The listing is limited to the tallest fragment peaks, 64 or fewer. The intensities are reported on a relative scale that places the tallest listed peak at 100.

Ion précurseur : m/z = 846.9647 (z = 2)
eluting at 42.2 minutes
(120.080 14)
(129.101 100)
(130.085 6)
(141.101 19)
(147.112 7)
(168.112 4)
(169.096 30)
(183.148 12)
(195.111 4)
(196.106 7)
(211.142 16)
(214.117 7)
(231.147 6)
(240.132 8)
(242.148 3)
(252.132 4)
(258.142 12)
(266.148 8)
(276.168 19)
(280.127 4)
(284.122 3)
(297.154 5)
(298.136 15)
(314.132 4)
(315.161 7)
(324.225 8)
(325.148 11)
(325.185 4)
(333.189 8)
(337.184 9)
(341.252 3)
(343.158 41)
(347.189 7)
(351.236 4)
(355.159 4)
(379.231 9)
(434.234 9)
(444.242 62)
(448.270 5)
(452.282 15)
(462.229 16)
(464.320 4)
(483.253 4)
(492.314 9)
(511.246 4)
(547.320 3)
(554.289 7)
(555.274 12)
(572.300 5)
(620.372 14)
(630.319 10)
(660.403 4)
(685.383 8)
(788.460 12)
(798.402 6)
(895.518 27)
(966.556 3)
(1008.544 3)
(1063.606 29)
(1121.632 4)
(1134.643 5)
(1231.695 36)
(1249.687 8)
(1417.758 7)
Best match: FKGEPAPAPLLQPAEK
Confidence in the match: 0.99
Alternative assignments: nothing close
Elemental formula: C79H125N19O22 | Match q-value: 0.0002 | Organism: Streptomyces coelicolor | Neutral mass: 1691.915 Da | Residues the ladder does not order: F1-K2, P9-L10
What each peak is:
(120.080 14) immonium F
(129.101 100) y1-18
(130.085 6) y1-17
(141.101 19) internal-PA-28
(147.112 7) y1
(168.112 4) ?
(169.096 30) internal-PA
(183.148 12) internal-PL-28
(195.111 4) ?
(196.106 7) ?
(211.142 16) internal-PL
(214.117 7) ?
(231.147 6) ?
(240.132 8) internal-APA
(242.148 3) internal-LQ
(252.132 4) ?
(258.142 12) y2-18
(266.148 8) internal-PAP
(276.168 19) b2
(280.127 4) internal-EPA-18
(284.122 3) internal-GEP
(297.154 5) internal-QPA
(298.136 15) internal-EPA
(314.132 4) ?
(315.161 7) internal-KGE
(324.225 8) internal-PLL
(325.148 11) ?
(325.185 4) ?
(333.189 8) b3
(337.184 9) internal-PAPA
(341.252 3) ?
(343.158 41) ?
(347.189 7) y3
(351.236 4) ?
(355.159 4) internal-GEPA
(379.231 9) internal-PAPL
(434.234 9) a4
(444.242 62) y4
(448.270 5) ?
(452.282 15) internal-PLLQ
(462.229 16) b4
(464.320 4) ?
(483.253 4) ?
(492.314 9) internal-PAPLL
(511.246 4) ?
(547.320 3) internal-PAPAPL
(554.289 7) y5-18
(555.274 12) y5-17
(572.300 5) y5
(620.372 14) internal-PAPLLQ
(630.319 10) b6
(660.403 4) ?
(685.383 8) y6
(788.460 12) ?
(798.402 6) b8
(895.518 27) y8
(966.556 3) y9
(1008.544 3) b10
(1063.606 29) y10
(1121.632 4) b11
(1134.643 5) y11
(1231.695 36) y12
(1249.687 8) b12
(1417.758 7) b14

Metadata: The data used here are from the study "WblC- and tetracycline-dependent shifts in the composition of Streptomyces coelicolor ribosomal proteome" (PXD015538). Taxonomy: Streptomyces coelicolor A3(2). Conditions of this sample: strain: A3(2); material: 70S ribosome fraction; genotype: wild type; treatment: untreated. Enzyme used for proteolysis: trypsin. Fragmentation was carried out by HCD, with Q Exactive as the instrument.